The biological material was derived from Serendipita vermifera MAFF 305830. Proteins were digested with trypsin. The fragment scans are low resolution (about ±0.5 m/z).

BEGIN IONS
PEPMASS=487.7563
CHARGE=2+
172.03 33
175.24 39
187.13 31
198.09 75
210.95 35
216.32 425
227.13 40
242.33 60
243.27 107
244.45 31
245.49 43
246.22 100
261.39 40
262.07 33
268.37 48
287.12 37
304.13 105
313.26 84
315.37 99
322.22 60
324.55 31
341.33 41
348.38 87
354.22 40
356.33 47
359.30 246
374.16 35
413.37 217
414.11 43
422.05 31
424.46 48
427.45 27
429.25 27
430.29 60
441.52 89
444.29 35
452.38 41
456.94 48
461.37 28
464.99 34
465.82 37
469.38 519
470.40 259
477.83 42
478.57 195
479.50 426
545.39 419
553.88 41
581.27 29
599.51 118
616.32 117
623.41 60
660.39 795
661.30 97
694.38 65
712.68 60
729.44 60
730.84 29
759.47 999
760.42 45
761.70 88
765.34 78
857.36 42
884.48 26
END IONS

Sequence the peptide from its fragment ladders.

The neutral mass calculated from the precursor m/z 487.7563 and charge 2+ is 973.498 Da.

Beginning at water plus a proton (19.018), read the y ions from the C-terminus:
y1 175.24: +156.22 = R
y2 246.22: +70.98 = A
y3 359.30: +113.08 = L/I
y4 545.39: +186.09 = W
y5 660.39: +115.00 = D
y6 759.47: +99.08 = V
From the last y ion up to MH+: 215.04 = a mass that would fit K/Q + S, or N + T

For the b series, read from the N-terminus and start from a proton (1.007):
b2 216.32: +215.31 = a mass that would fit K/Q + S, or N + T
b3 315.37: +99.05 = V
b4 430.29: +114.92 = D
b5 616.32: +186.03 = W
b6 729.44: +113.12 = L/I
Gap between the last b ion and the whole peptide (MH+, less water): 227.05 = a mass that would fit A + R, or K/Q + V, or L/I + N

What the steps support is [gap 215.31]VDWLAR; they leave the rest open. L = Leu or Ile.

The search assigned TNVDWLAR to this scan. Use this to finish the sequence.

215.31 = TN (calculated 215.091)
Whole peptide: calculated 973.498 Da, measured 973.498.

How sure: 99%
Fragment annotation: 175.24 (y1); 198.09 (b2-H2O); 216.32 (b2); 246.22 (y2); 315.37 (b3); 341.33 (y3-H2O); 359.30 (y3); 430.29 (b4); 478.57 (prec-H2O²⁺); 545.39 (y4); 616.32 (b5); 660.39 (y5); 661.30 (y5 M+1); 729.44 (b6); 759.47 (y6); 760.42 (y6 M+1)